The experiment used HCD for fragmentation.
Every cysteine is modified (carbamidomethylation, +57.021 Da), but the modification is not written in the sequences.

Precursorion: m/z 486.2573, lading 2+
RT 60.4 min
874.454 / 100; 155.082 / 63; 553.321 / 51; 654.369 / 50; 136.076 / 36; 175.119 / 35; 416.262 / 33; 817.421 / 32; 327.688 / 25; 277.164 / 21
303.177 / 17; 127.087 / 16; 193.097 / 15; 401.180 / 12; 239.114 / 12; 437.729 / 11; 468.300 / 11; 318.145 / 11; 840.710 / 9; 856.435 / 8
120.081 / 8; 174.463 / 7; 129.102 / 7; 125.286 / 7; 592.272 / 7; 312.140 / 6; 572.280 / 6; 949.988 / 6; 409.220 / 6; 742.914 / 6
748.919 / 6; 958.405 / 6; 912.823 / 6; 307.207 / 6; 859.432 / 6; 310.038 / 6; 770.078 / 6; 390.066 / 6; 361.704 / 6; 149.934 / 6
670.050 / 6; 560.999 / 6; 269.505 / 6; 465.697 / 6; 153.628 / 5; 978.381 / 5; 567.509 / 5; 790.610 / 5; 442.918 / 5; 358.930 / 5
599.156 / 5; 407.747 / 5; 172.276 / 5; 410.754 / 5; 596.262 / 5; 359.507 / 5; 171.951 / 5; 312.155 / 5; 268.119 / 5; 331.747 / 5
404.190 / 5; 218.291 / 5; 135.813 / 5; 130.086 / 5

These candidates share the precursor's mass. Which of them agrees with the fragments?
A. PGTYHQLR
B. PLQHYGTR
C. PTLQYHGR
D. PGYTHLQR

(D)

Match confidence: 99%
Interpreted peaks:
m/z 127.09: a2
m/z 136.08: imm Y
m/z 155.08: b2
m/z 175.12: y1
m/z 239.11: internal TH
m/z 277.16: y4²⁺
m/z 303.18: y2
m/z 318.15: b3
m/z 327.69: y5²⁺
m/z 401.18: b4-H2O
m/z 409.22: y6²⁺
m/z 416.26: y3
m/z 437.73: y7²⁺
m/z 553.32: y4
m/z 654.37: y5
m/z 874.45: y7